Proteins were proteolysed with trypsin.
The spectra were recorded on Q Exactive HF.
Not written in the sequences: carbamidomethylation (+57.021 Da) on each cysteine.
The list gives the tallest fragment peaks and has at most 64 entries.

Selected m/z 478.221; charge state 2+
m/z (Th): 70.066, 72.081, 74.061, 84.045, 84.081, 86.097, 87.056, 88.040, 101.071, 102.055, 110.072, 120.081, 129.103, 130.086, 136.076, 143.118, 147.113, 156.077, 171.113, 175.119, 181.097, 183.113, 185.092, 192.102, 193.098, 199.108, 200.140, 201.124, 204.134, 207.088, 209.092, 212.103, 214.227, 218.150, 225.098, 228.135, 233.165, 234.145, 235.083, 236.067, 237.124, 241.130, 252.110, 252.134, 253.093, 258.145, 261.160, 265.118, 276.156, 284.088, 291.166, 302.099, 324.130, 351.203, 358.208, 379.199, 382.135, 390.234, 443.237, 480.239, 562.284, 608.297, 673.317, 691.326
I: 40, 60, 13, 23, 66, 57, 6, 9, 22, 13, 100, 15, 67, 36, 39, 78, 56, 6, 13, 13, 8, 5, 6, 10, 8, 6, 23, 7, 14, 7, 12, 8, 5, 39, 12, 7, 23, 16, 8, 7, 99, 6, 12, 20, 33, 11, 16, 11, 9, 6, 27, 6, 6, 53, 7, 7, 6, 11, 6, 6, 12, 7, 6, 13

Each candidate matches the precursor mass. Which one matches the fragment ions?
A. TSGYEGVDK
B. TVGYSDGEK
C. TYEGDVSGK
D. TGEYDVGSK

The peptide is TYEGDVSGK (C). The matched b and y ions number 1 for A, 4 for B, 7 for C and 4 for D.

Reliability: confident
Peak annotations: 147.113 (y(1)), 204.134 (y(2)), 291.166 (y(3)), 390.234 (y(4)), 562.284 (y(6)), 691.326 (y(7)), 265.118 (b(2)), 129.103 (y(1)-H2O), 130.086 (y(1)-NH3), 673.317 (y(7)-H2O), 74.061 (a(1)), 237.124 (a(2)), 284.088 (EGD-H2O internal), 302.099 (EGD internal), 72.081 (immonium V), 84.045 (immonium E-H2O), 84.081 (immonium K-NH3), 88.040 (immonium D), 102.055 (immonium E), 136.076 (immonium Y)